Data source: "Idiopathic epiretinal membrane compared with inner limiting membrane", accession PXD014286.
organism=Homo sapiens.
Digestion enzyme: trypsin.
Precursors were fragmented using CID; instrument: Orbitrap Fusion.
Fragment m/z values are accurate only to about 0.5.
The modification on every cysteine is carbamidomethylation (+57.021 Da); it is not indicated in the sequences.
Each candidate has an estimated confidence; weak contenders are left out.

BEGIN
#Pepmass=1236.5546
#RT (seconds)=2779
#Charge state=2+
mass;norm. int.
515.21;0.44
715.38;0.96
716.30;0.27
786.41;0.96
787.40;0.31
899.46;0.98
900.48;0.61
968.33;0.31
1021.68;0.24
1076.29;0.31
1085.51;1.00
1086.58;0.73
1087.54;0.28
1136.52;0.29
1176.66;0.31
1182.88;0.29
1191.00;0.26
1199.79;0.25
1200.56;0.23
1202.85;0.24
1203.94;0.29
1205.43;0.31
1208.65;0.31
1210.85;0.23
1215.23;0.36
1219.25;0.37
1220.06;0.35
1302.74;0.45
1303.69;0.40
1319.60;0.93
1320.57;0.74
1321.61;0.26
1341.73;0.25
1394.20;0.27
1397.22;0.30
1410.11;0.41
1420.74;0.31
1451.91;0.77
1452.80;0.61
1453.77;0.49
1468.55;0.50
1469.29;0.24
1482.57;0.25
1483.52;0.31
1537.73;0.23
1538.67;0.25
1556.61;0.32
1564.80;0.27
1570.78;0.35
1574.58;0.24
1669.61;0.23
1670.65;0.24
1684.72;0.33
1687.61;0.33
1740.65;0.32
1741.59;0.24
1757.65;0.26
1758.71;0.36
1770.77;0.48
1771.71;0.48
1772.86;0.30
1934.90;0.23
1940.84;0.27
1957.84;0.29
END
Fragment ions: 515.21 -> y4; 715.38 -> y6; 786.41 -> y7; 899.46 -> y8; 1085.51 -> y9; 1319.60 -> y11; 1482.57 -> y12; 1770.77 -> y15; 1757.65 -> b14; 1957.84 -> b16; 1669.61 -> b13-NH3; 1740.65 -> b14-NH3; 1940.84 -> b16-NH3; 716.30 -> y6 M+1; 787.40 -> y7 M+1; 900.48 -> y8 M+1; 1086.58 -> y9 M+1; 1320.57 -> y11 M+1; 1670.65 -> b13-NH3 M+1; 1741.59 -> b14-NH3 M+1; 1771.71 -> y15 M+1
Best match: TCNYYSNSYSFWLASLNPER
Estimated confidence: 90%
Formula: C111H154N28O35S | Precursor mass error: +3.8 ppm | Protein: Collagen alpha-3(IV) chain (COL4A3, Q01955) | Location: 1621-1640 | Species: Homo sapiens | Termini: one end was not made by the enzyme